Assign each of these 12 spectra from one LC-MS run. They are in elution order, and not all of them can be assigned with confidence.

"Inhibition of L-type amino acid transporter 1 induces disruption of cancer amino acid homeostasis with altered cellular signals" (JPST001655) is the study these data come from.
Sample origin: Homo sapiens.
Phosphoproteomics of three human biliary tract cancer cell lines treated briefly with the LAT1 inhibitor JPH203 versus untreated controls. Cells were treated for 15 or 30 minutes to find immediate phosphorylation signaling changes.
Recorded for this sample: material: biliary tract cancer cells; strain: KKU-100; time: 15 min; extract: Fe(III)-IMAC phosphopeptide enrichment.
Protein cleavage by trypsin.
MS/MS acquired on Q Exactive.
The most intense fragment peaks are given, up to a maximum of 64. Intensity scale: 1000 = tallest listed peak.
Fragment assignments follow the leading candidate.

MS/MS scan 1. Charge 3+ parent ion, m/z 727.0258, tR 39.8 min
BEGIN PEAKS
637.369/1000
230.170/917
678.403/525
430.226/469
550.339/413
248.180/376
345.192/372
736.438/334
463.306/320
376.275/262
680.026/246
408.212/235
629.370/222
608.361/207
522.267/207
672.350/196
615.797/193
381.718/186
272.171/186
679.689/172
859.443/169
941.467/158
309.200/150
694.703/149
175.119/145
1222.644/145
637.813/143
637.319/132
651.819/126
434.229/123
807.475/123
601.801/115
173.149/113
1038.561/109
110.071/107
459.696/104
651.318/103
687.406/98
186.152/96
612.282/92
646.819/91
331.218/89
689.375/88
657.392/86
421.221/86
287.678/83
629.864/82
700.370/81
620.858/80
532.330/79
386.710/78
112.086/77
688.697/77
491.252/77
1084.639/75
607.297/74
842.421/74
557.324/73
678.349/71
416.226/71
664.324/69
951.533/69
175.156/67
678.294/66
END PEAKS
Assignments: 112.086 [Imm-R-17], 230.170 [intact tag], 287.678 [b3(2+)], 331.218 [b1], 345.192 [b4(2+)], 376.275 [y1], 386.710 [b5-98(2+)], 430.226 [b6-98(2+)], 463.306 [y2], 522.267 [b8-98(2+)], 532.330 [y3-18], 550.339 [y3], 557.324 [b3-17], 637.369 [y4], 637.813 [b11-98(2+)], 672.350 [b4-17], 689.375 [b4], 736.438 [y5], 807.475 [y6], 859.443 [b6-98], 951.533 [y8], 1038.561 [y9], 1222.644 [y11]
Best hit: (tmt)-TSRDT(ph)SPSSGSAVSSSK(tmt)
Match probability: 0.55
Also possible: (tmt)-TSRDTS(ph)PSSGSAVSSSK(tmt), 0.45
Localization is not certain.
Source protein: Periphilin-1 (PPHLN1, Q8NEY8)
Location: 200-216
Measured neutral mass: 2178.056 Da

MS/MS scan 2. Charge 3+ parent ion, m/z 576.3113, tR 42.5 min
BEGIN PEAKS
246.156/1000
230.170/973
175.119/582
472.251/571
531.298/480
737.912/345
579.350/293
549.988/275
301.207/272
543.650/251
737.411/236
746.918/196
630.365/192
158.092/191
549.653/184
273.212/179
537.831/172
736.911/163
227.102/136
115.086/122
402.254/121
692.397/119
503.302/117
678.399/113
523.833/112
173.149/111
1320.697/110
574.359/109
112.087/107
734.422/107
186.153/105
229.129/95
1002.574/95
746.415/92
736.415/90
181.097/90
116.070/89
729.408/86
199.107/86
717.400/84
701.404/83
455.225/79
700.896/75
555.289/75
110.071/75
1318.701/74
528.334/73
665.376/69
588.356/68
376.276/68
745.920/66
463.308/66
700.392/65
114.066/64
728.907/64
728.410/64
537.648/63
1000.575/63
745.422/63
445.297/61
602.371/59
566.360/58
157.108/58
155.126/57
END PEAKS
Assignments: 112.087 [Imm-R-17], 157.108 [y1-18], 158.092 [y1-17], 175.119 [y1], 199.107 [int. PE-28], 227.102 [int. PE], 229.129 [y2-17], 230.170 [intact tag], 246.156 [y2], 273.212 [a1], 301.207 [b1], 402.254 [b2], 445.297 [int. SK(tmt)], 455.225 [y4-17], 472.251 [y4], 503.302 [a3], 531.298 [b3], 537.831 [b6(2+)], 543.650 [precursor-98(3+)], 555.289 [y5-98], 579.350 [b7-98(2+)], 602.371 [a4], 630.365 [b4], 692.397 [b9-98(2+)], 717.400 [b5]
Best hit: (tmt)-ATEVSK(tmt)T(ph)PEAR
Match probability: 0.99
Precursor mass error: +3.0 ppm
Source protein: Melanoma-associated antigen D2 (MAGED2, Q9UNF1)
Location: 66-76
Measured neutral mass: 1725.912 Da
Residues whose order the peaks leave open: P8-E9

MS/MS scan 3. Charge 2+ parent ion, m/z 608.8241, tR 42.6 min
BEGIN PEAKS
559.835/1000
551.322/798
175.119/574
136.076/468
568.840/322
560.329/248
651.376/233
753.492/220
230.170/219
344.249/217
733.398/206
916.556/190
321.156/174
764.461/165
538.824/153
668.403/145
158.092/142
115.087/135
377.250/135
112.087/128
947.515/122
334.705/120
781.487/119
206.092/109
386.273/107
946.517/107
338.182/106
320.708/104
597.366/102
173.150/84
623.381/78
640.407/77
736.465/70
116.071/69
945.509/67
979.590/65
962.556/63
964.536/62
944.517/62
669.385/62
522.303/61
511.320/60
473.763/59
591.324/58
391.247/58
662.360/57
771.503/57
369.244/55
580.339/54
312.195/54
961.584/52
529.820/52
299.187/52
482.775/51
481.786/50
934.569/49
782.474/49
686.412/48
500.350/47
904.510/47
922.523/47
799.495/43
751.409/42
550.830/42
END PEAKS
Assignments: 112.087 [Imm-R-17], 136.076 [Imm-Y], 158.092 [y1-17], 175.119 [y1], 230.170 [intact tag], 299.187 [b4-98(2+)], 321.156 [y2-17], 334.705 [b5-98(2+)], 338.182 [y2], 386.273 [b1], 391.247 [b6-98(2+)], 500.350 [a3], 511.320 [b3-17], 522.303 [y4], 559.835 [precursor-98(2+)], 591.324 [y5-98], 597.366 [b4-98], 662.360 [y6-98], 668.403 [b5-98], 733.398 [y7-98], 781.487 [b6-98]
Best hit: (tmt)-RAAS(ph)AIYR
Match probability: 0.99
Precursor mass error: +0.7 ppm
Source protein: Isoform 1 of RNA-binding protein Raly (RALY, Q9UKM9-2)
Location: 103-110
Measured neutral mass: 1215.634 Da
Residues whose order the peaks leave open: A2-S4, A5-I6

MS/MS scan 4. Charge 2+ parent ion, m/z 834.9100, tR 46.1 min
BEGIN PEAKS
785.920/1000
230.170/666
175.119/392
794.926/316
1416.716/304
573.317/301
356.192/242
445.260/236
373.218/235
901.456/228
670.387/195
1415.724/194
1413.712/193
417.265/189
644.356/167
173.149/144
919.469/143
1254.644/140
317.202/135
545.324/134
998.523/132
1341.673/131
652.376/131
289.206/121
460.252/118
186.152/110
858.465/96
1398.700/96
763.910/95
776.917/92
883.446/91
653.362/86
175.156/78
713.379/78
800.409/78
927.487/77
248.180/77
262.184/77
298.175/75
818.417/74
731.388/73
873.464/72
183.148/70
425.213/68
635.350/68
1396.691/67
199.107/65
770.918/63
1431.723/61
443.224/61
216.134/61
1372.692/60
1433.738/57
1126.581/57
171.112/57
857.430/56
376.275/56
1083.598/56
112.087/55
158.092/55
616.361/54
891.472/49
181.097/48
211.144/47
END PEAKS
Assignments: 112.087 [Imm-R-17], 158.092 [y1-17], 171.112 [int. PT-28], 175.119 [y1], 181.097 [int. PT-18], 183.148 [int. PL-28], 199.107 [int. PT], 211.144 [int. PL], 230.170 [intact tag], 289.206 [a1], 298.175 [int. PLS], 317.202 [b1], 356.192 [y3-17], 373.218 [y3], 417.265 [a3], 443.224 [y4-17], 445.260 [b3], 460.252 [y4], 545.324 [a4], 573.317 [b4], 616.361 [a5], 644.356 [b5], 652.376 [y6-18], 653.362 [y6-17], 670.387 [y6], 713.379 [b6-18], 731.388 [b6], 785.920 [precursor-98(2+)], 800.409 [b7-18], 818.417 [b7], 901.456 [b8-98], 927.487 [y9-98], 1126.581 [y11-98], 1254.644 [y13-98]
Best hit: (tmt)-SGAQASST(ph)PLSPTR
Match probability: 0.90
Also possible: (tmt)-SGAQASS(ph)TPLSPTR, 0.05
Localization is not certain.
Precursor mass error: -1.7 ppm
Source protein: Prelamin-A/C (LMNA, P02545)
Location: 12-25
Measured neutral mass: 1667.805 Da
Residues whose order the peaks leave open: G2-A3, P9-L10, P12-T13

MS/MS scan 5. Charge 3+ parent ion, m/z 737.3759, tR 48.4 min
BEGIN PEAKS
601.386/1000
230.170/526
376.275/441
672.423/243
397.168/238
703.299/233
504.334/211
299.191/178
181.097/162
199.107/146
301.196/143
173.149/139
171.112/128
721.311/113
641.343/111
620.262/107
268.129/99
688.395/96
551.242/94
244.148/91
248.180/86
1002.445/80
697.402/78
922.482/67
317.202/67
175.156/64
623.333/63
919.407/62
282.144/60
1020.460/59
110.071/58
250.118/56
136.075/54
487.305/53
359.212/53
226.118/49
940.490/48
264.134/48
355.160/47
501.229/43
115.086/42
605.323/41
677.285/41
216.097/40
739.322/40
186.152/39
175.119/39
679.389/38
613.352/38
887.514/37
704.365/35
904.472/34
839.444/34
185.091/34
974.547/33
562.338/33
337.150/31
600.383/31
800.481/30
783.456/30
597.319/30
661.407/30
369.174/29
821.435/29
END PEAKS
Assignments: 171.112 [int. TP-28], 181.097 [int. TP-18], 199.107 [int. TP], 216.097 [int. SQ], 226.118 [int. PQ], 230.170 [intact tag], 301.196 [y3(2+)], 369.174 [a1], 376.275 [y1], 397.168 [b1], 487.305 [y2-17], 501.229 [int. PTSSQ], 504.334 [y2], 551.242 [b3], 601.386 [y3], 605.323 [y16(3+)], 620.262 [b4-18], 641.343 [b5-98], 672.423 [y4], 721.311 [b5-18], 739.322 [b5], 783.456 [y5-17], 800.481 [y5], 821.435 [y14-18(2+)], 839.444 [b7-98], 887.514 [y6], 919.407 [b7-18], 940.490 [b8-98], 974.547 [y7], 1020.460 [b8-18]
Best hit: (tmt)-S(ph)PGSTPTTPTSSQAPQK(tmt)
Match probability: 0.98
Precursor mass error: +1.1 ppm
Source protein: Nuclear pore complex protein Nup214 (NUP214, P35658)
Location: 430-446
Measured neutral mass: 2209.106 Da
Residues whose order the peaks leave open: P2-G3, S4-T5, P6-T10

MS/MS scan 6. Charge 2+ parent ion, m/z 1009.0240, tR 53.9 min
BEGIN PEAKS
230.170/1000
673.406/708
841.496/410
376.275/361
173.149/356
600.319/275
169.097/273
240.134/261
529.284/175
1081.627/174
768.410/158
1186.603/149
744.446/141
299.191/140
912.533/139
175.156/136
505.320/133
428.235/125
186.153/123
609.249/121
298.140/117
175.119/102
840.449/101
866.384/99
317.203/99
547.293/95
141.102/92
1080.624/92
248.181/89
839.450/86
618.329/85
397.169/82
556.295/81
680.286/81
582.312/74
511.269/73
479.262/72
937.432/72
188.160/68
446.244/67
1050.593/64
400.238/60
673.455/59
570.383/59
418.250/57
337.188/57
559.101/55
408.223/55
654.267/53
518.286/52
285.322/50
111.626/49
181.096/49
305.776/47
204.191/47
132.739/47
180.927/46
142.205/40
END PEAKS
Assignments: 141.102 [int. AP-28], 169.097 [int. AP], 230.170 [intact tag], 240.134 [int. APA], 298.140 [int. PAE], 337.188 [int. PAAP], 376.275 [y1], 397.169 [b1], 408.223 [int. PAAPA], 428.235 [b2-98], 479.262 [int. PAAPAA], 505.320 [y2], 529.284 [b3-98], 600.319 [b4-98], 609.249 [b3-18], 673.406 [y4], 680.286 [b4-18], 744.446 [y5], 768.410 [b6-98], 839.450 [b7-98], 841.496 [y6], 866.384 [b6], 912.533 [y7], 937.432 [b7], 1080.624 [y9]
Best hit: (tmt)-S(ph)ETAPAAPAAPAPAEK(tmt)
Match probability: 0.85
Also possible: (tmt)-SET(ph)APAAPAAPAPAEK(tmt), 0.10
Localization is not certain.
Precursor mass error: -0.0 ppm
Source protein: Histone H1.4 (H1-4, P10412)
Location: 2-17
Measured neutral mass: 2016.033 Da
Residues whose order the peaks leave open: E2-A6, P8-A9, P13-A14

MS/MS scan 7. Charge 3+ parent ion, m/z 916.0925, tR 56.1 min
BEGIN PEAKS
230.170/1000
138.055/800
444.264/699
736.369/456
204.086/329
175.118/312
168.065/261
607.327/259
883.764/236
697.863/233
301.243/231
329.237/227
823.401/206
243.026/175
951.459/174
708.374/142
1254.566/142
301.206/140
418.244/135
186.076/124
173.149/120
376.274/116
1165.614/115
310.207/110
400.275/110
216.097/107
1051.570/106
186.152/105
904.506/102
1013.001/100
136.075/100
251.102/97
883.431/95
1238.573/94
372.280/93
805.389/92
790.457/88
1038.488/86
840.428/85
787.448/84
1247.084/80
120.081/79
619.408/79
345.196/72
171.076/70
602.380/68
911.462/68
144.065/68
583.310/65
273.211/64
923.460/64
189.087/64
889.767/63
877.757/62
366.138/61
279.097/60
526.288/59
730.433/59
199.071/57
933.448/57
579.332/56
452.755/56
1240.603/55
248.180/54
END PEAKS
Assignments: 120.081 [Imm-F], 136.075 [Imm-Y], 171.076 [int. ST-18], 175.118 [y1], 189.087 [int. ST], 216.097 [int. SQ], 230.170 [intact tag], 251.102 [int. DY-28], 279.097 [int. DY], 301.243 [a1], 310.207 [y3(2+)], 329.237 [b1], 418.244 [y5(2+)], 444.264 [b2], 452.755 [y6-98(2+)], 526.288 [y7-98(2+)], 579.332 [a3], 583.310 [y8-98(2+)], 602.380 [y3-17], 607.327 [b3], 619.408 [y3], 697.863 [y10-98(2+)], 708.374 [a4], 730.433 [y4-18], 736.369 [b4], 805.389 [b5-18], 823.401 [b5], 883.431 [precursor-98(3+)], 883.764 [precursor-98(3+) iso1], 904.506 [y6-98], 923.460 [a6], 933.448 [b6-18], 951.459 [b6], 1038.488 [b7], 1051.570 [y7-98], 1165.614 [y8-98], 1254.566 [b9]
Best hit: (tmt)-VDYESQSTDTQNFS(ph)SESK(tmt)R
Match probability: 0.70
Also possible: (tmt)-VDYESQSTDTQNFSS(ph)ESK(tmt)R, 0.25
Localization is not certain.
Source protein: Insulin-like growth factor-binding protein 3 (IGFBP3, P17936)
Location: 188-206
Measured neutral mass: 2745.256 Da

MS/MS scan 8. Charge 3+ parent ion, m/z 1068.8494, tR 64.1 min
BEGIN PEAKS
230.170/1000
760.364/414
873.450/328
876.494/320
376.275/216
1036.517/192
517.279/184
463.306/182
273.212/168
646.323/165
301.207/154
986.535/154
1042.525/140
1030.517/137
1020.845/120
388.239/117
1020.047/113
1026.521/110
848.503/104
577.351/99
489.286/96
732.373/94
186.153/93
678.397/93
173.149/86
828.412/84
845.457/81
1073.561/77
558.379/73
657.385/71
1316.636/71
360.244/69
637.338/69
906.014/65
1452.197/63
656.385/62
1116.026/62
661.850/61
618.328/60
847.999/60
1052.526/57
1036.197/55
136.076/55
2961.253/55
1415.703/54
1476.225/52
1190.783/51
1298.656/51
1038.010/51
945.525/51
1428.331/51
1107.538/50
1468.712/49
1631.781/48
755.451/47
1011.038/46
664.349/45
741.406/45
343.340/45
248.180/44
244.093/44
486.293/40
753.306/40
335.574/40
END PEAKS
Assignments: 230.170 [intact tag], 244.093 [int. EN], 273.212 [a1], 301.207 [b1], 360.244 [a2], 376.275 [y1], 388.239 [b2], 463.306 [y2], 489.286 [a3], 517.279 [b3], 577.351 [y3], 618.328 [a4], 646.323 [b4], 678.397 [y4], 732.373 [a5], 760.364 [b5], 845.457 [a6], 873.450 [b6], 876.494 [y6], 945.525 [y7-98], 986.535 [b7], 1038.010 [b18(2+)], 1073.561 [b8], 1116.026 [b20-98(2+)]
Best hit: (tmt)-ASEENLLSSSSVPSADRDSS(ph)PTTNSK(tmt)
Match probability: 0.90
Precursor mass error: +0.8 ppm
Source protein: Eukaryotic translation initiation factor 4E transporter (EIF4ENIF1, Q9NRA8)
Location: 733-758
Measured neutral mass: 3203.526 Da
Residues whose order the peaks leave open: S9-D18, S19-S20, P21-T22

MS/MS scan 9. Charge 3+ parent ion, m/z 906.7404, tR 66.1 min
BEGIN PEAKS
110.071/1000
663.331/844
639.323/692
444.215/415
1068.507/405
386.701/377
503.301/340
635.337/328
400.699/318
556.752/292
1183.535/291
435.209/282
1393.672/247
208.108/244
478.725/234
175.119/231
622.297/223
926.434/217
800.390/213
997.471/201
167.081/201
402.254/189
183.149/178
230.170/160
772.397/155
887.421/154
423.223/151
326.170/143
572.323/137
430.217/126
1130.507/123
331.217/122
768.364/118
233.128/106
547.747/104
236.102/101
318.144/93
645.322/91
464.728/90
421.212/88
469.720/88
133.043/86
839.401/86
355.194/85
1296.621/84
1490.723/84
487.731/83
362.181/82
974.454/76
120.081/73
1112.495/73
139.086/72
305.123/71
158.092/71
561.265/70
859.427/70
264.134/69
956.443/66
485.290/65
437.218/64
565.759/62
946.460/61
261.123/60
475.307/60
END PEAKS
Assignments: 110.071 [Imm-H], 120.081 [Imm-F], 133.043 [Imm-C(cam)], 158.092 [y1-17], 175.119 [y1], 230.170 [intact tag], 233.128 [int. PY-28], 261.123 [int. PY], 318.144 [int. PYG], 326.170 [int. PID], 331.217 [b1], 362.181 [y3-17], 400.699 [b5(2+)], 402.254 [b2], 423.223 [int. PPID], 435.209 [b6-18(2+)], 444.215 [b6(2+)], 475.307 [a3], 478.725 [b7-18(2+)], 485.290 [b3-18], 487.731 [b7(2+)], 503.301 [b3], 565.759 [b9-98(2+)], 622.297 [y5-17], 635.337 [a4], 639.323 [y5], 645.322 [b4-18], 663.331 [b4], 768.364 [y6], 772.397 [a5], 800.390 [b5], 839.401 [y7], 859.427 [a6], 887.421 [b6], 926.434 [y8], 946.460 [a7], 956.443 [b7-18], 974.454 [b7], 997.471 [y9], 1068.507 [y10], 1130.507 [b9-98], 1183.535 [y11], 1296.621 [y12], 1393.672 [y13], 1490.723 [y14]
Best hit: (tmt)-TATC(cam)HSSSS(ph)PPIDAASAEPYGFR
Match probability: 0.85
Also possible: (tmt)-TATC(cam)HSSS(ph)SPPIDAASAEPYGFR, 0.15
Localization is not certain.
Precursor mass error: -0.1 ppm
Source protein: Microtubule-associated protein 1B (MAP1B, P46821)
Location: 1811-1833
Measured neutral mass: 2717.199 Da
Residues whose order the peaks leave open: S8-S9, P19-F22

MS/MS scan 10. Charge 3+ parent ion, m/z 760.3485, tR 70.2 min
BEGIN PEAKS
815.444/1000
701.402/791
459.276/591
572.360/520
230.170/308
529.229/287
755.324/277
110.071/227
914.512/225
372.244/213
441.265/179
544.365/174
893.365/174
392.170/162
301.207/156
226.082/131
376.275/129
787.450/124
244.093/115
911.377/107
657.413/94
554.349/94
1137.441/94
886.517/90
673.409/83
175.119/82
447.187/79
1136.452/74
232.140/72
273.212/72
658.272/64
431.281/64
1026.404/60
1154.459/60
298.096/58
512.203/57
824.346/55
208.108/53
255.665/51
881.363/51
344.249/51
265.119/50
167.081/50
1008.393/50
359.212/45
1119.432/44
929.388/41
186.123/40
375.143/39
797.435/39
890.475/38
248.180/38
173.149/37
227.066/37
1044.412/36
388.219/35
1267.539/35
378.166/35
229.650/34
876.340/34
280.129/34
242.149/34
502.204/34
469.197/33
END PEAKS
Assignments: 110.071 [Imm-H], 175.119 [y1], 226.082 [int. EN-18], 230.170 [intact tag], 232.140 [y2], 242.149 [int. LQ], 244.093 [int. EN], 265.119 [y4(2+)], 273.212 [a1], 298.096 [int. HC(cam)], 301.207 [b1], 344.249 [a2], 372.244 [b2], 375.143 [y3-17], 378.166 [y6(2+)], 392.170 [y3], 431.281 [a3], 441.265 [b3-18], 459.276 [b3], 512.203 [y4-17], 529.229 [y4], 544.365 [a4], 554.349 [b4-18], 572.360 [b4], 658.272 [y5], 673.409 [a5], 701.402 [b5], 755.324 [y6], 787.450 [a6], 797.435 [b6-18], 815.444 [b6], 824.346 [y7-98], 886.517 [a7], 911.377 [y8-98], 914.512 [b7], 1026.404 [y9-98], 1154.459 [y10-98], 1267.539 [y11-98]
Best hit: (tmt)-AASIENVLQDSS(ph)PEHC(cam)GR
Match probability: 0.95
Also possible: (tmt)-AASIENVLQDS(ph)SPEHC(cam)GR, 0.05
Localization is not certain.
Precursor mass error: -0.7 ppm
Source protein: E3 ubiquitin-protein ligase MGRN1 (MGRN1, O60291)
Location: 513-530
Measured neutral mass: 2278.024 Da
Residues whose order the peaks leave open: L8-S12

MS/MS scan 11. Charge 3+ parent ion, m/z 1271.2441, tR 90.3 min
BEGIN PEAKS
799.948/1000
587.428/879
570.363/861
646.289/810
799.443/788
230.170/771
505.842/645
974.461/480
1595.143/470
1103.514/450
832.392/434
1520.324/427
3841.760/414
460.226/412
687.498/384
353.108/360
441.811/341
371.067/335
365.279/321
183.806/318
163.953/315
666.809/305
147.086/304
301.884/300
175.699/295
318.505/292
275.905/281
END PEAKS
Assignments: 230.170 [intact tag], 441.811 [b4(2+)], 460.226 [y6], 505.842 [b5(2+)], 570.363 [b6(2+)], 587.428 [b1], 646.289 [y8], 799.443 [b10(2+)], 799.948 [b10(2+) iso1], 832.392 [y10], 974.461 [y12], 1103.514 [y13]
Best hit: (tmt)-K(tmt)VPVQEIDDDFFPS(ph)S(ph)GEEAEAASVGEGGGGGR
Match probability: 0.90
Precursor mass error: +0.9 ppm
Source protein: DNA excision repair protein ERCC-6 (ERCC6, Q03468)
Location: 416-447
Measured neutral mass: 3810.710 Da
Residues whose order the peaks leave open: V2-V4, I7-D10, F11-A19, S23-V24, G25-E26, G27-R32

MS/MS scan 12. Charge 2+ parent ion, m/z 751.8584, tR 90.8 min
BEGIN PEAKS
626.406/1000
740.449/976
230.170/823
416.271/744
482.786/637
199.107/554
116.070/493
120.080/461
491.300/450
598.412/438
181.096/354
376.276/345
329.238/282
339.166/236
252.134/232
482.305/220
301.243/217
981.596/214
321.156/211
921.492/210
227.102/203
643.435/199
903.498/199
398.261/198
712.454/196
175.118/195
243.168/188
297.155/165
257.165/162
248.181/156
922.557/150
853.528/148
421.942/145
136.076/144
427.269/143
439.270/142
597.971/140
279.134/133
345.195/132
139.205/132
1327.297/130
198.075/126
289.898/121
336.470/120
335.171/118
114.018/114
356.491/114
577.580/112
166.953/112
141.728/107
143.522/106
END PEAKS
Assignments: 116.070 [y1], 199.107 [y2-98], 230.170 [intact tag], 301.243 [a1], 329.238 [b1], 398.261 [b2-18], 416.271 [b2], 598.412 [a4], 626.406 [b4], 712.454 [a5], 740.449 [b5], 853.528 [b6], 922.557 [b7-98]
Best hit: (tmt)-VSPLNLS(ph)SVT(ph)P
Match probability: 0.60
Also possible: (tmt)-VSPLNLSS(ph)VT(ph)P, 0.35
Localization is not certain.
Source protein: Cell division cycle protein 23 homolog (CDC23, Q9UJX2)
Location: 587-597
Measured neutral mass: 1501.702 Da